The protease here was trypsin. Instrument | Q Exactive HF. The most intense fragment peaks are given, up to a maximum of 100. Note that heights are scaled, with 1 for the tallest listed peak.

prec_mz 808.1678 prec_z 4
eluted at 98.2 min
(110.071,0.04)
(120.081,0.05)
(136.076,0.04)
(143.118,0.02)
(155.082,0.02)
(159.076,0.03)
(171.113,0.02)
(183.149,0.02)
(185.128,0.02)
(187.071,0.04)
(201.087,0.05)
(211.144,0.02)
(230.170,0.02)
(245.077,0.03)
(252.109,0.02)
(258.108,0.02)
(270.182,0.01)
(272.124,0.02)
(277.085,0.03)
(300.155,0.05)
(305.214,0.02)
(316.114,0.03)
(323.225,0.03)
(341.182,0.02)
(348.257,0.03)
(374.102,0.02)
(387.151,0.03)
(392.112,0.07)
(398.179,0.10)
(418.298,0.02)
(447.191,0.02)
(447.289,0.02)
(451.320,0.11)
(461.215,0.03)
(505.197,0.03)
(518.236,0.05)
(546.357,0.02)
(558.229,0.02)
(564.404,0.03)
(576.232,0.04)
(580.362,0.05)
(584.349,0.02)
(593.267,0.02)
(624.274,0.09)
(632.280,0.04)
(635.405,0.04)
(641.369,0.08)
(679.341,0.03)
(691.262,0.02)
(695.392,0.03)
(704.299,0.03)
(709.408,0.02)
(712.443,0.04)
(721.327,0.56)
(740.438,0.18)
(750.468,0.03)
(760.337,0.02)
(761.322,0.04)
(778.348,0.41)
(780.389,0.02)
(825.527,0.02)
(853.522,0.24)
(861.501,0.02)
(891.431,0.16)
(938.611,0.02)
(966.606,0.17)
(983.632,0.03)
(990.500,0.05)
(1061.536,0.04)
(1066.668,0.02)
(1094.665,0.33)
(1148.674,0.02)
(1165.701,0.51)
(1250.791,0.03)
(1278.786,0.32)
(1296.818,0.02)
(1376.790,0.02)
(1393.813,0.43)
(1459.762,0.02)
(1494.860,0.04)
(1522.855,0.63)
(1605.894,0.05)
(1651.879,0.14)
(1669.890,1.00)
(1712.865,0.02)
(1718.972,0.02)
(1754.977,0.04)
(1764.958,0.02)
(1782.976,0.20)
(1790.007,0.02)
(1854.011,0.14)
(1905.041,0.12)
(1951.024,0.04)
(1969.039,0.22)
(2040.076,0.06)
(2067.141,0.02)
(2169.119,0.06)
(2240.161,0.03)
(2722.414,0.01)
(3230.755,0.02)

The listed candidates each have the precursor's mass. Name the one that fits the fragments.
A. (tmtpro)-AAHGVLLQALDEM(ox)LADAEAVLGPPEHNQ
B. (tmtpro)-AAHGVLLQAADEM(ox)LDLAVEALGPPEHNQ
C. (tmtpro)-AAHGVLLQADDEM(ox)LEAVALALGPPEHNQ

(A)

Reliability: very high
Fragment annotation: [(398.179, "y3"), (624.274, "y5"), (721.327, "y6"), (778.348, "y7"), (891.431, "y8"), (990.500, "y9"), (1061.536, "y10"), (447.289, "b2"), (584.349, "b3"), (641.369, "b4"), (740.438, "b5"), (853.522, "b6"), (966.606, "b7"), (1094.665, "b8"), (1165.701, "b9"), (1278.786, "b10"), (1393.813, "b11"), (1522.855, "b12"), (1669.890, "b13"), (1782.976, "b14"), (1854.011, "b15"), (1969.039, "b16"), (2040.076, "b17"), (2169.119, "b18"), (2240.161, "b19"), (704.299, "y6-17"), (760.337, "y7-18"), (761.322, "y7-17"), (1148.674, "b9-17"), (1376.790, "b11-17"), (1605.894, "b13-64"), (1651.879, "b13-18"), (1718.972, "b14-64"), (1764.958, "b14-18"), (1790.007, "b15-64"), (1905.041, "b16-64"), (1951.024, "b16-18"), (348.257, "a1"), (712.443, "a5"), (825.527, "a6"), (938.611, "a7"), (1066.668, "a8"), (1250.791, "a10"), (1494.860, "a12"), (1754.977, "a14"), (143.118, "internal AV-28"), (155.082, "internal GP"), (159.076, "internal AD-28"), (171.113, "internal AV"), (185.128, "internal AL"), (187.071, "internal AD"), (201.087, "internal AE"), (245.077, "internal DE"), (252.109, "internal HN"), (258.108, "internal ADA"), (270.182, "internal GVL"), (272.124, "internal AEA"), (277.085, "internal EM(ox)"), (300.155, "internal ALD"), (316.114, "internal DAE"), (374.102, "internal DEM(ox)-18"), (387.151, "internal ADAE"), (392.112, "internal DEM(ox)"), (447.191, "internal M(ox)LAD"), (461.215, "internal PPEH"), (505.197, "internal LDEM(ox)"), (110.071, "Imm-H"), (305.214, "intact tag")]